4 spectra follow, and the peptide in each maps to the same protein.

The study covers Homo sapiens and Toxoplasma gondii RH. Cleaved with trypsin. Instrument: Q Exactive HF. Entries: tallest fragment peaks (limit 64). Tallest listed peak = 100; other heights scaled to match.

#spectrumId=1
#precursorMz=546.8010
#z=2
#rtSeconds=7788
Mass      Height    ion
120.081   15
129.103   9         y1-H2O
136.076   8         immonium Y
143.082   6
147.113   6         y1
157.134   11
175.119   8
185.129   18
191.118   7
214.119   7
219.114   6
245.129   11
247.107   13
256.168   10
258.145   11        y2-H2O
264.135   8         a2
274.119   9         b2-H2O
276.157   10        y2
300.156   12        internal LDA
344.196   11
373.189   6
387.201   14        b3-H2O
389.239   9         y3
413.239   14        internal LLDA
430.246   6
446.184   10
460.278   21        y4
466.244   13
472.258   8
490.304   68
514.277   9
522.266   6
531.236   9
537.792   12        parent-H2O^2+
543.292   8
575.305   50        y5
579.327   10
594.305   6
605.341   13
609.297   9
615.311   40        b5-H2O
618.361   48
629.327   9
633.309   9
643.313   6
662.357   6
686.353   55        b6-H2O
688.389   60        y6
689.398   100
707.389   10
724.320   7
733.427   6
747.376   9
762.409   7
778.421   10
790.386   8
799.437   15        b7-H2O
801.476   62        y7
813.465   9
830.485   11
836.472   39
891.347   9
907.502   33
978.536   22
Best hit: QYLLDALEK
Posterior probability: 0.99

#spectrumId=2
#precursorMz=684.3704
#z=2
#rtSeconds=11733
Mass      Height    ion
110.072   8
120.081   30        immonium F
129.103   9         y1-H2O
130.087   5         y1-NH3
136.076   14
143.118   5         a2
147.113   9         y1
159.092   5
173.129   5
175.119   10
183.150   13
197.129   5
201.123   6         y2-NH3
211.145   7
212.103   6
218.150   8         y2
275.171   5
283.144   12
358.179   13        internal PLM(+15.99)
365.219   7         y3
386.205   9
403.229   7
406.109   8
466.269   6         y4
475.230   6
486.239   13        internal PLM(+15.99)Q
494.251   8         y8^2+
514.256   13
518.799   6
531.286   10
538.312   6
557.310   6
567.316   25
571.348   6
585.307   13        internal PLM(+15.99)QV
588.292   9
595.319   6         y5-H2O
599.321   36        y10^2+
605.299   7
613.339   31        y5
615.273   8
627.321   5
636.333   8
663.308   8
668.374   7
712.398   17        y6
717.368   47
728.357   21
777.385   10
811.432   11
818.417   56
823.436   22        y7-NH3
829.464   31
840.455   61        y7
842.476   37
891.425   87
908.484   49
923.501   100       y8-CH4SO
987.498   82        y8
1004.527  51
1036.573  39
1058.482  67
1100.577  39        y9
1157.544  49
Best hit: VAPLM(+15.99)QVFTFAK
Posterior probability: 0.90

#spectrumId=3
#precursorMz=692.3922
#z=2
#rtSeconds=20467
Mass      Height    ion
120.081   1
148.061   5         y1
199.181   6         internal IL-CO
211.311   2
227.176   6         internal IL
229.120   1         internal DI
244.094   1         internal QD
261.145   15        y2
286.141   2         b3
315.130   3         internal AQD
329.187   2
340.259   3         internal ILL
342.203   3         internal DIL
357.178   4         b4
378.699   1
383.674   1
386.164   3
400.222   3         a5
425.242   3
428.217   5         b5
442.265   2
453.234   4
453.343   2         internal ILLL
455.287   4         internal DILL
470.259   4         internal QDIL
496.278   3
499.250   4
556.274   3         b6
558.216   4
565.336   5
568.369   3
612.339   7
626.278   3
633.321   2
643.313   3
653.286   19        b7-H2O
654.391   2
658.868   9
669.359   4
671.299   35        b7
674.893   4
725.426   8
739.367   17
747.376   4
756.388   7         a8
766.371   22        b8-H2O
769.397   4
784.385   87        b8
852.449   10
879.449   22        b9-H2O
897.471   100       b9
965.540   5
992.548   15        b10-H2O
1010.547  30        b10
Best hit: IGDAAQDILLLLE
Posterior probability: 0.99

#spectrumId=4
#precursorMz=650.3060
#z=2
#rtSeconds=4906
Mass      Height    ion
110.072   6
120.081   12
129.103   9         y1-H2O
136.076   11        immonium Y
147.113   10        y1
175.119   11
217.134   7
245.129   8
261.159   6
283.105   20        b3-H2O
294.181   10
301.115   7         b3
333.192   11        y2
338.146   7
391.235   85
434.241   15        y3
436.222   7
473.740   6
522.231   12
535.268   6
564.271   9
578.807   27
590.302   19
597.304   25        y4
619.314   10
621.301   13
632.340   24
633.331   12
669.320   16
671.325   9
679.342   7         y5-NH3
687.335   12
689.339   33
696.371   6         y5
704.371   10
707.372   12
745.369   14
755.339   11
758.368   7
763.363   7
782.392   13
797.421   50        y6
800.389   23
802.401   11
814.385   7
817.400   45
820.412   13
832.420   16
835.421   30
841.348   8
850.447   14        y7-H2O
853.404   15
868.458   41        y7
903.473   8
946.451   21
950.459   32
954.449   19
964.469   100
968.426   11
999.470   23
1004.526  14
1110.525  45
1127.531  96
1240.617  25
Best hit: EGNMATVYTWK
Posterior probability: 0.99
Likely co-fragmented peptide: QSLTSSTLYFQC(+57.02)RPEK, charge 3, m/z 648.99; its peaks: 689.339 (y5); 817.400 (y6); 964.469 (y7); 1127.531 (y8); 1240.617 (y9)

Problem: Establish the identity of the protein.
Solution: PUL domain-containing protein (BN1205_081990, B9QEZ9, Toxoplasma gondii).

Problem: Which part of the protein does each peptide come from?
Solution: EGNMATVYTWK (484-494), VAPLMQVFTFAK (616-627), QYLLDALEK (658-666), IGDAAQDILLLLE (886-898).

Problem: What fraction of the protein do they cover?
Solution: Out of 898 residues, 45; that is 5%.